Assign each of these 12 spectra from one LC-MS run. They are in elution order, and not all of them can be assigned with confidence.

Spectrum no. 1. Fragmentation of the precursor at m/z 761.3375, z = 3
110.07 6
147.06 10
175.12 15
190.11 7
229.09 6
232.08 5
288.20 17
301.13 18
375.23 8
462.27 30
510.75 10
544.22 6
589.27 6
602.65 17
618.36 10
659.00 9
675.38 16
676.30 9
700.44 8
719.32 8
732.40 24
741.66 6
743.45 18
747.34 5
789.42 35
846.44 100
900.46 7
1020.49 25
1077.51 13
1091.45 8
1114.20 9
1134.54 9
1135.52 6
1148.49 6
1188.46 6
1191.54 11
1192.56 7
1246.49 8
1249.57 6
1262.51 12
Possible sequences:
1. HYSSSR[+0.9840]SGGGGGGGGC[+71.0371]GGGGGVSSLR	0.40
2. other	0.60
Fragment matches: 110.07 = Imm-H; 175.12 = y1; 229.09 = b4-H2O++; 232.08 = internal GC[+71.0371]; 288.20 = y2; 301.13 = b2; 375.23 = y3; 462.27 = y4; 510.75 = y11++; 544.22 = b5-H2O; 618.36 = y6; 675.38 = y7; 719.32 = b6; 732.40 = y8; 789.42 = y9; 846.44 = y10; 1020.49 = y11; 1077.51 = y12; 1091.45 = b12; 1134.54 = y13; 1148.49 = b13; 1188.46 = b14-NH3; 1191.54 = y14; 1262.51 = b15

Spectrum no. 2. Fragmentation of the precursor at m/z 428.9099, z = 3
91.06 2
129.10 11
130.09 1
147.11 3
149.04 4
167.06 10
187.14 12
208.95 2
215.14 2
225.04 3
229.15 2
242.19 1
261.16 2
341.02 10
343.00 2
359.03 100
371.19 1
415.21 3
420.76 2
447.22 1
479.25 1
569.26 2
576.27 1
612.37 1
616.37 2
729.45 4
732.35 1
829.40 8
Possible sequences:
1. TILKPGVEAN[Deamidated]NK	0.90
2. TILKPGVEANN[Deamidated]K	0.05
Theoretical neutral mass: 1283.7085 Da
Fragment matches (top candidate): 129.10 = y1-H2O; 130.09 = y1-NH3; 147.11 = y1; 187.14 = a2; 215.14 = b2; 261.16 = y2; 415.21 = y8++; 447.22 = y4; 479.25 = y9++; 576.27 = y5; 732.35 = y7; 829.40 = y8

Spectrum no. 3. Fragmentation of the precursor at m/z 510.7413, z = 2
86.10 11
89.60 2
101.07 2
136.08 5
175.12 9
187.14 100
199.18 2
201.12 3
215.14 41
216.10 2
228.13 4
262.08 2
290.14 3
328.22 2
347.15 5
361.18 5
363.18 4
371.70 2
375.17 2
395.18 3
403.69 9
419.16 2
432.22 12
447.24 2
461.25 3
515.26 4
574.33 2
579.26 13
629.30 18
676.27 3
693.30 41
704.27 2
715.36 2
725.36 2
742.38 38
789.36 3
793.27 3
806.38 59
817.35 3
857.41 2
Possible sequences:
1. YDD[Dehydrated]ALNATR	0.85
2. other	0.15
Theoretical neutral mass: 1019.4672 Da
Fragment matches: 86.10 = Imm-L/I; 136.08 = Imm-Y; 175.12 = y1; 363.18 = y7-NH3++; 371.70 = y7++; 461.25 = y4; 574.33 = y5; 725.36 = y7-NH3; 742.38 = y7; 857.41 = y8

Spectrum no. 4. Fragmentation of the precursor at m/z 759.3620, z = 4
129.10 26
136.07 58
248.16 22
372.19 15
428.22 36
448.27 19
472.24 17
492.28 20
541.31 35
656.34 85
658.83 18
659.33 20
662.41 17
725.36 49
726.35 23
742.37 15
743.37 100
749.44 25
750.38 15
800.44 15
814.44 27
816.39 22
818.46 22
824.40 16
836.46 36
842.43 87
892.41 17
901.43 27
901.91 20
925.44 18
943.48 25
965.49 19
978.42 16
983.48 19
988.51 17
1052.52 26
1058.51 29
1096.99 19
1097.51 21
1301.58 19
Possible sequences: unassigned

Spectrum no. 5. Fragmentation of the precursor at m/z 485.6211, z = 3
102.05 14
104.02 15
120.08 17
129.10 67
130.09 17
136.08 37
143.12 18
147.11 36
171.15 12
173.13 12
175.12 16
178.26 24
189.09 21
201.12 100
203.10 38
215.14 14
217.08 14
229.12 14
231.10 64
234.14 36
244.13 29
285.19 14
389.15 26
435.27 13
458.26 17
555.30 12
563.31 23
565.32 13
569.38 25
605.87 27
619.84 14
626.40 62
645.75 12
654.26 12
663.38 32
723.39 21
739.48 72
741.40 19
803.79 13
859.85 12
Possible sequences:
1. KDLIDSALLRPGR with an M+1 precursor	0.70
2. other	0.30
Fragment matches: 175.12 = y1; 244.13 = b2; 435.27 = y8++; 605.87 = y11++; 663.38 = y12++

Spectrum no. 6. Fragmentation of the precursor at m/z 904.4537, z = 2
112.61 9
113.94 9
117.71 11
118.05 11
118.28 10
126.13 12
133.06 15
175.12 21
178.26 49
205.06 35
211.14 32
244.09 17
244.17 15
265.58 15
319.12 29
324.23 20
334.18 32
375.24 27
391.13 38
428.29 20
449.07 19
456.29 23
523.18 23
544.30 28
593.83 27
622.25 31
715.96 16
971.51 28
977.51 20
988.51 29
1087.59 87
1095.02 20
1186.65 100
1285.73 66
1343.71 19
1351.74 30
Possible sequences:
1. LPLVGGHEGAGVVVGM[Oxidation]GEN	0.90
Theoretical neutral mass: 1806.8934 Da | Termini: one end was not made by the enzyme
Fragment matches: 133.06 = y1; 205.06 = internal GM[Oxidation]; 211.14 = b2; 244.09 = y2-H2O; 319.12 = y3; 324.23 = b3; 391.13 = internal GM[Oxidation]GE; 523.18 = y5; 544.30 = b12++; 593.83 = b13++; 622.25 = y6; 988.51 = b11; 1087.59 = b12; 1186.65 = b13; 1285.73 = b14

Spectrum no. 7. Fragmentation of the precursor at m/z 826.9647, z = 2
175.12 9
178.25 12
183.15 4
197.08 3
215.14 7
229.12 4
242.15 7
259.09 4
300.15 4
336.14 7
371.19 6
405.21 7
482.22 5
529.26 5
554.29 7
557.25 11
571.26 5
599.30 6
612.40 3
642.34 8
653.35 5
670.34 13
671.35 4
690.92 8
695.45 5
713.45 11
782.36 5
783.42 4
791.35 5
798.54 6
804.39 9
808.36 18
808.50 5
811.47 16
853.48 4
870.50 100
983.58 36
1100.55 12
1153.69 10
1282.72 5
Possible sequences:
1. AAVEEGILPGGGTALVKA	0.90
Theoretical neutral mass: 1651.9145 Da | Termini: one end was not made by the enzyme
Fragment matches: 229.12 = internal VE; 242.15 = b3; 259.09 = internal EE; 300.15 = internal AVE; 371.19 = b4; 482.22 = b5-H2O; 529.26 = a6; 557.25 = b6; 642.34 = a7; 670.34 = b7; 783.42 = b8; 870.50 = y10; 983.58 = y11; 1153.69 = y13

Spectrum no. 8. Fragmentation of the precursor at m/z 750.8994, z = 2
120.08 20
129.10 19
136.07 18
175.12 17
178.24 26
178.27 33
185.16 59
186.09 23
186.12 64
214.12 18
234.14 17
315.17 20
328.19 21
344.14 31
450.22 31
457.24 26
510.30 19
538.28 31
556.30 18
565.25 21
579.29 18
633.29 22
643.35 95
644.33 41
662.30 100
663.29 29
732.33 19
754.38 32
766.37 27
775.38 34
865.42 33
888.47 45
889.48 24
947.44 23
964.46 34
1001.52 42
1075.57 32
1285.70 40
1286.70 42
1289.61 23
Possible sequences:
1. GQSNLILLPN[Deamidated]STDK	0.80
2. other	0.20
Fragment matches: 129.10 = y1-H2O; 186.09 = b2; 450.22 = y4; 565.25 = y5; 662.30 = y6; 775.38 = y7; 888.47 = y8

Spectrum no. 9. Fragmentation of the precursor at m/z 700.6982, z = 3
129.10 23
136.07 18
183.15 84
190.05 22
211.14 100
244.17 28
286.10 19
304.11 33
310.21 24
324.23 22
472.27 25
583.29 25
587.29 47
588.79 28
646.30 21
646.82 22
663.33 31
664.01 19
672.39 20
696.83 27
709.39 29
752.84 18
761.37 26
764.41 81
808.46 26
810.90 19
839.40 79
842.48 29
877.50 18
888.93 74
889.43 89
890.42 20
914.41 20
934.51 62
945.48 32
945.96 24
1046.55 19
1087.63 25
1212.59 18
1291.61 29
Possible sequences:
1. IPIVGVETN[+0.9840]GC[+71.0371]HVFNTSLK	0.90
Fragment matches: 129.10 = y1-H2O; 183.15 = a2; 211.14 = b2; 324.23 = b3; 588.79 = y10++; 646.30 = y11++; 646.82 = b12++; 696.83 = y12++; 709.39 = y6; 752.84 = y13-NH3++; 761.37 = b14-NH3++; 808.46 = y7; 810.90 = y14++; 839.40 = y15++; 888.93 = y16++; 889.43 = y16++ isotope; 945.48 = y17++; 1291.61 = y11

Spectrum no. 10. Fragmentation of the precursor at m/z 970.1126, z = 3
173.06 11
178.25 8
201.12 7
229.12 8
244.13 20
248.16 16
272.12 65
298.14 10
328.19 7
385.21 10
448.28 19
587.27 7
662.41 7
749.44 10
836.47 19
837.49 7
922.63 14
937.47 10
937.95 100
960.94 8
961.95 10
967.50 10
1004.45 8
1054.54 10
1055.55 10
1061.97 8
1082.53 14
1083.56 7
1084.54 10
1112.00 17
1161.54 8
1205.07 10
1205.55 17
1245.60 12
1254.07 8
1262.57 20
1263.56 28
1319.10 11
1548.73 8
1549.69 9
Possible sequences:
1. DGVLDSVTDQDSKDSTYS[Formyl]MSSTLSLTK	0.85
2. other	0.15
Theoretical neutral mass: 2907.3179 Da
Fragment matches: 173.06 = b2; 201.12 = internal VT; 229.12 = internal LD; 244.13 = a3; 248.16 = y2; 272.12 = b3; 328.19 = internal VLD; 385.21 = b4; 448.28 = y4; 587.27 = b6; 662.41 = y6; 749.44 = y7; 836.47 = y8; 967.50 = y9; 1082.53 = y10; 1112.00 = y20++; 1161.54 = y21++; 1205.07 = y22++; 1245.60 = y11; 1254.07 = y23-NH3++; 1262.57 = y23++; 1319.10 = y24++; 1548.73 = y14

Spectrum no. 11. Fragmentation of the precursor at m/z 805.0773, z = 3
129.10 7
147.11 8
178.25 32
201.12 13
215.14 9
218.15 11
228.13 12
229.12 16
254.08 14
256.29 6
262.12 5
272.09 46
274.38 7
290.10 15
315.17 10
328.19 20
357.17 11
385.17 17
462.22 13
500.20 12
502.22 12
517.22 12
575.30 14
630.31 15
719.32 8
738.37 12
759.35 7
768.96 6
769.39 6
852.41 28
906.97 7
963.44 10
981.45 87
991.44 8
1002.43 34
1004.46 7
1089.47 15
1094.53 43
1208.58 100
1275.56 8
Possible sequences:
1. LGIMEQKDSSINIENYLEDAK with an M+3 precursor	0.90
Theoretical neutral mass: 2409.1734 Da
Fragment matches: 129.10 = y1-H2O; 147.11 = y1; 201.12 = y2-NH3; 218.15 = y2; 228.13 = internal IN; 272.09 = internal DSS-H2O; 290.10 = internal DSS; 315.17 = y3-H2O; 357.17 = internal NIE; 462.22 = y4; 575.30 = y5; 738.37 = y6; 852.41 = y7; 963.44 = y8-H2O; 981.45 = y8; 1094.53 = y9; 1208.58 = y10

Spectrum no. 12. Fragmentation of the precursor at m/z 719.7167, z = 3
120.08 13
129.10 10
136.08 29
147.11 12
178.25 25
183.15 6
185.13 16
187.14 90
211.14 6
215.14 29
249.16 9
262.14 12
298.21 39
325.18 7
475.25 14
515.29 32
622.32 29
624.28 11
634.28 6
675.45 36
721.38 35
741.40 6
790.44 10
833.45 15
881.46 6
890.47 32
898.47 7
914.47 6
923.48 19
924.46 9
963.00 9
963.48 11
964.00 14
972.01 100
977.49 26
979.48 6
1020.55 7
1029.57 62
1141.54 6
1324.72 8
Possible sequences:
1. TLYNSVRPFGVSTIFGGVDK	0.90
Theoretical neutral mass: 2156.1266 Da | Termini: one end was not made by the enzyme
Fragment matches: 120.08 = Imm-F; 129.10 = y1-H2O; 136.08 = Imm-Y; 147.11 = y1; 187.14 = a2; 215.14 = b2; 262.14 = y2; 475.25 = y5; 622.32 = y6; 833.45 = y16++; 881.46 = y17-H2O++; 890.47 = y17++; 914.47 = b8-NH3; 923.48 = y9; 963.00 = y18-H2O++; 963.48 = y18-NH3++; 972.01 = y18++

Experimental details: Sample details: organism: Saccharomyces cerevisiae. Digested with trypsin. The data were collected using HCD fragmentation.